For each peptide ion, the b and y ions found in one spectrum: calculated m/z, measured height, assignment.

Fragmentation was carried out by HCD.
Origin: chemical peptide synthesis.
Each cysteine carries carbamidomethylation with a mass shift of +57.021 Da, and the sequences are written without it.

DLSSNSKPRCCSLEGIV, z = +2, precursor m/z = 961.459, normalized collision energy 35
229.118 84 b2
231.170 14 y2
316.150 34 b3
517.225 6 b5
604.257 19 b6
696.803 23 b12^2
753.345 13 b13^2
817.867 20 b14^2
846.377 65 b15^2
902.919 13 b16^2
1190.566 100 y10
1405.693 11 y12

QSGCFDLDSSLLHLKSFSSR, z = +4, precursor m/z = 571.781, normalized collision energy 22
175.119 1 y1
216.098 5 b2
273.119 11 b3
292.145 2 y5^2
349.183 2 y3
356.193 1 y6^2
358.873 1 y9^3
396.568 2 y10^3
412.735 3 y7^2
425.579 4 y11^3
433.150 12 b4
454.589 23 y12^3
481.264 11 y8^2
492.932 27 y13^3
496.251 1 y4
530.626 26 y14^3
537.806 20 y9^2
568.969 38 y15^3
580.218 9 b5
583.283 7 y5
594.348 20 y10^2
617.992 50 y16^3
637.864 33 y11^2
671.335 5 y17^3
681.380 78 y12^2
690.342 14 y18^3
695.245 45 b6
711.378 3 y6
719.353 6 y19^3
738.894 100 y13^2
795.436 21 y14^2
808.329 4 b7
824.462 1 y7
851.417 1 b15^2
852.949 6 y15^2
923.356 5 b8
926.484 2 y16^2
1097.420 1 b10

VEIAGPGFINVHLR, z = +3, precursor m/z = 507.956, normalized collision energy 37
175.119 23 y1
213.135 1 y3^2
229.118 100 b2
262.669 1 y4^2
288.203 19 y2
319.690 2 y5^2
342.202 10 b3
376.232 5 y6^2
413.239 1 b4
425.262 38 y3
449.767 7 y7^2
478.277 9 y8^2
524.330 22 y4
526.804 48 y9^2
555.314 17 y10^2
590.833 3 y11^2
624.335 1 b7
638.373 86 y5
751.457 72 y6
771.404 1 b8
898.526 24 y7
955.547 50 y8
1052.600 10 y9
1109.621 13 y10
1180.659 8 y11

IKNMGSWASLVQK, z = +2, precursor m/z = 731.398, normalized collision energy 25
147.113 12 y1
242.186 40 b2
275.171 18 y2
356.229 14 b3
374.240 11 y3
487.270 10 b4
544.291 4 b5
574.356 13 y5
631.323 4 b6
645.393 15 y6
674.856 52 y12^2
817.403 10 b7
831.472 17 y7
888.440 4 b8
918.504 16 y8
975.526 56 y9
1088.556 9 b10
1106.566 24 y10
1187.624 21 b11
1220.609 100 y11
1315.683 9 b12

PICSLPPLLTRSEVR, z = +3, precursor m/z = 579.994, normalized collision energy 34
175.119 7 y1
211.144 13 b2
274.187 20 y2
371.175 6 b3
403.230 1 y3
430.751 1 y7^2
458.207 3 b4
490.262 1 y4
535.819 4 y9^2
571.291 1 b5
584.346 59 y10^2
640.888 11 y11^2
646.363 1 y5
668.344 1 b6
684.404 29 y12^2
747.411 1 y6
764.419 100 y13^2
820.961 19 y14^2
860.495 1 y7
878.480 1 b8
973.579 1 y8
1070.632 2 y9
1167.684 2 y10

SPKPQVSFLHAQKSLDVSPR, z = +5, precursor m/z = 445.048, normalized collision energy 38
136.589 2 y2^2
157.097 22 b3^2
175.119 37 y1
185.092 10 b2
272.172 41 y2
313.187 10 b3
319.187 4 b6^2
359.204 72 y3
398.221 6 b11^3
410.240 3 b4
413.226 10 y11^3
450.921 2 y12^3
451.259 13 y8^2
458.272 100 y4
492.779 2 b9^2
528.955 2 y14^3
538.298 15 b5
550.807 8 y10^2
561.309 2 b10^2
573.299 64 y5
619.336 25 y11^2
637.367 6 b6
660.857 2 b12^2
675.878 6 y12^2
686.383 19 y6
724.399 2 b7
749.412 4 y13^2
773.415 37 y7
792.928 11 y14^2
842.462 7 y15^2
871.467 2 b8
901.510 16 y8
906.492 3 y16^2
1029.569 12 y9
1100.606 16 y10
1237.665 6 y11

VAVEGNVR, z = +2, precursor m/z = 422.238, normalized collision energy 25
171.113 62 b2
175.119 3 y1
270.181 10 b3
274.187 1 y2
287.651 1 y5^2
337.185 25 y6^2
372.704 2 y7^2
388.230 2 y3
399.224 2 b4
445.252 47 y4
456.245 1 b5
574.294 81 y5
673.363 100 y6
744.400 42 y7

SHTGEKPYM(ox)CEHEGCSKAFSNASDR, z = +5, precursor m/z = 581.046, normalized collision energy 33
175.119 27 y1
225.098 100 b2
326.146 13 b3
377.178 39 y3
383.167 4 b4
448.215 37 y4
476.877 4 y13^3
491.868 6 b12^3
512.210 10 b5
541.765 4 y10^2
562.258 38 y5
621.780 4 y11^2
640.305 8 b6
649.290 50 y6
650.291 42 y12^2
714.812 23 y13^2
722.288 8 y18^3
737.298 5 b12^2
754.638 31 y19^3
783.342 8 y14^2
796.358 29 y7
867.396 28 y8
927.878 4 y16^2

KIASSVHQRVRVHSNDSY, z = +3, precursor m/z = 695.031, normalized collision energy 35
182.081 2 y1
242.186 4 b2
313.223 1 b3
504.291 1 b9^2
749.369 2 y12^2
798.903 2 y13^2
842.419 5 y14^2
885.935 17 y15^2
907.990 4 b16^2
921.454 100 y16^2
951.506 1 b17^2
977.996 52 y17^2

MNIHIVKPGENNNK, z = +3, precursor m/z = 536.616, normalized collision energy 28
147.113 12 y1
246.091 57 b2
261.156 2 y2
359.175 9 b3
375.199 2 y3
386.683 64 y7^2
418.744 2 b7^2
450.730 17 y8^2
467.271 5 b8^2
489.242 5 y4
496.234 21 b4
500.265 13 y9^2
556.807 34 y10^2
609.318 28 b5
617.324 8 b11^2
618.284 4 y5
625.336 100 y11^2
674.346 9 b12^2
681.878 31 y12^2
708.386 24 b6
731.367 8 b13^2
738.900 28 y13^2
772.358 57 y7
836.481 7 b7
900.453 7 y8
999.522 13 y9
1112.606 4 y10

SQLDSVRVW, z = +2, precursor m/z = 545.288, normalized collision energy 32
205.097 22 y1
216.098 68 b2
329.182 9 b3
444.209 20 b4
460.267 5 y3
559.335 5 y4
646.367 39 y5
761.394 68 y6
786.410 6 b7
874.478 100 y7
885.479 5 b8

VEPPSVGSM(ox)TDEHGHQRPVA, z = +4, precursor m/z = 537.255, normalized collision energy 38
189.123 2 y2
229.118 94 b2
286.176 27 y3
326.171 3 b3
354.201 12 y6^2
382.712 19 y7^2
416.202 2 y11^3
423.224 3 b4
442.277 34 y4
451.241 73 y8^2
510.256 12 b5
515.763 42 y9^2
570.336 62 y5
573.276 59 y10^2
607.616 22 y17^3
609.324 6 b6
623.800 81 y11^2
639.967 30 y18^3
666.346 10 b7
697.318 20 y12^2
707.395 45 y6
740.833 8 y13^2
764.416 100 y7
769.344 42 y14^2
818.878 13 y15^2
862.394 20 y16^2
901.475 31 y8
910.921 14 y17^2
1030.518 15 y9
1145.545 7 y10
1246.592 6 y11